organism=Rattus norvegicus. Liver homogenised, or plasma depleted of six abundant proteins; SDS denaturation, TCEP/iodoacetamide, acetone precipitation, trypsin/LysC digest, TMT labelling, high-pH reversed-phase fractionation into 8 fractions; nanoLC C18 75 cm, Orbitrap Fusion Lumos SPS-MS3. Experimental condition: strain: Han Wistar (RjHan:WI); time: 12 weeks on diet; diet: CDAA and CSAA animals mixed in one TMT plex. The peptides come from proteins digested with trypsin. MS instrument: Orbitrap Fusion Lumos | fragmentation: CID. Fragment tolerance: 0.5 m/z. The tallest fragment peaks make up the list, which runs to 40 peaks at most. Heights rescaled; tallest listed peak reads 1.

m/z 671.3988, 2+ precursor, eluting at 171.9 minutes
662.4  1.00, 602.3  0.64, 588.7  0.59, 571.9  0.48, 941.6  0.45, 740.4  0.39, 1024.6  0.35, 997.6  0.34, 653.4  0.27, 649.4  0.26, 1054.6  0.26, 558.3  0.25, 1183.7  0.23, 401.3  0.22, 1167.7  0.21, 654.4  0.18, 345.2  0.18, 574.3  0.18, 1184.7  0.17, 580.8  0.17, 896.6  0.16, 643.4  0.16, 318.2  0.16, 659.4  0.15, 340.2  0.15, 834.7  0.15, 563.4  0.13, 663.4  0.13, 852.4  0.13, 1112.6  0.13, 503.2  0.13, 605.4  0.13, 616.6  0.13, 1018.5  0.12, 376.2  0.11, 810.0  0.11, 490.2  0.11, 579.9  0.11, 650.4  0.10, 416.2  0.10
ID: [+229.1629]-DTGVPLELLR
Est. probability: 99%
Molecular formula: C57[13C]4H105N14[15N]O18 | Monoisotopic mass: 1340.7867 Da | Bond coverage: 8 of 9 | Organism: Rattus norvegicus | Stretches of unproven order: L6-E7
Peak assignments:
- parent-H2O++, 662.4
- b4+, 602.3
- b7+, 941.6
- y6+, 740.4
- y9+, 997.6
- b8+, 1054.6
- y3+, 401.3
- b9+, 1167.7
- b1+, 345.2
- a4+, 574.3
- y8+, 896.6
- y5+, 643.4
- b3+, 503.2